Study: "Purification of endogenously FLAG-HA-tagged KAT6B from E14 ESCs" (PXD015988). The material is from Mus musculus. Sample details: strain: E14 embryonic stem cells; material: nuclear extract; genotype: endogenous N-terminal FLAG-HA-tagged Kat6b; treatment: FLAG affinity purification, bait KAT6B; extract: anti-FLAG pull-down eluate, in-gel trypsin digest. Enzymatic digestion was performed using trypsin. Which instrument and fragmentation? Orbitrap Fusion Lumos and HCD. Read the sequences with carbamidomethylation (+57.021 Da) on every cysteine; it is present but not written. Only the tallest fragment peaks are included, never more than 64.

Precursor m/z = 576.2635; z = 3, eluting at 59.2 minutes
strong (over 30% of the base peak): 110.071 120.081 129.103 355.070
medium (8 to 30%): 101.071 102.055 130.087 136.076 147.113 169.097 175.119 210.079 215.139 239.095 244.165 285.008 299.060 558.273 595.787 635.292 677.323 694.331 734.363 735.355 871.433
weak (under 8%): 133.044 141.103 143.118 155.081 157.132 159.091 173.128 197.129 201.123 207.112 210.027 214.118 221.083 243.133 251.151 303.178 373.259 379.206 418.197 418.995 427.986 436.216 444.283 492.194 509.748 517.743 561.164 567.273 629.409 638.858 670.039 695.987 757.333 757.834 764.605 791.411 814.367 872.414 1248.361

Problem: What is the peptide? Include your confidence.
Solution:
- VNCYTAFHVTCAQR | confident, 99%

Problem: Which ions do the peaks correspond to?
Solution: Imm-Q 101.07, Imm-H 110.07, Imm-F 120.08, Imm-C(cam) 133.04, Imm-Y 136.08, y1 175.12, b2 214.12, y2 303.18, y7++ 436.22, y8++ 509.75, y10++ 595.79, y5 635.29, y11++ 677.32, y6 734.36, y12++ 757.33, y12++ M+1 757.83, y13++ 814.37, y7 871.43

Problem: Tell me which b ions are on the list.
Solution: b2.

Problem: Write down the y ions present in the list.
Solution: y1, y2, y5, y6, y7, y8, y10, y11, y12 and y13.

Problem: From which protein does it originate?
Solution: Bromodomain and PHD finger-containing protein 3 (Brpf3, B2KF05), residues 342 to 355.

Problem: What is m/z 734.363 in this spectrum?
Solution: The peak at m/z 734.363 is assigned to y6, which represents the last 6 residues (VTCAQR), charge 1+.